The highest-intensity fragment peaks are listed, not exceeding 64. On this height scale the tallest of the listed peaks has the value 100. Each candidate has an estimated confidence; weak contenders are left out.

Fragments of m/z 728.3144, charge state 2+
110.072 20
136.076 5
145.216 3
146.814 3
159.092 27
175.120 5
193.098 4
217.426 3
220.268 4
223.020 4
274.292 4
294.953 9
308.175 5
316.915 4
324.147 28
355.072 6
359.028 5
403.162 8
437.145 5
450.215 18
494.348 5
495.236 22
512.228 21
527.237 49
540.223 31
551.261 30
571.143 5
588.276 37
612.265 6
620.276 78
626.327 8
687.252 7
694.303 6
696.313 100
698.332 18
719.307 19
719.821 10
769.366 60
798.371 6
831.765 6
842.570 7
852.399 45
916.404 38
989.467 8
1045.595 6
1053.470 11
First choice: TDWHM(+15.99)AFTGMSR
Confidence: confident
Modified residues: oxidation on M5
Molecular formula: C62H90N18O19S2
Calculated mass: 1454.6071 Da
Error: +4.9 ppm
Intensity explained: 78%
Measured neutral mass: 1454.614 Da
Interpreted peaks: 696.313 (precursor-CH4SO(2+)); 620.276 (y10(2+)); 769.366 (y7); 527.237 (y9(2+)); 916.404 (y8); 588.276 (y10-CH4SO(2+)); 540.223 (b4); 551.261 (y5); 324.147 (internal WH); 159.092 (Imm-W); 495.236 (y9-CH4SO(2+)); 512.228 (a4); 110.072 (Imm-H); 719.307 (precursor-H2O(2+)); 450.215 (y4); 698.332 (y6); 1053.470 (y9); 989.467 (y9-CH4SO); 403.162 (b3); 687.252 (b5); 175.120 (y1)

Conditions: The biological source of the sample is Homo sapiens. Digestion was done with trypsin. Fragmented using HCD.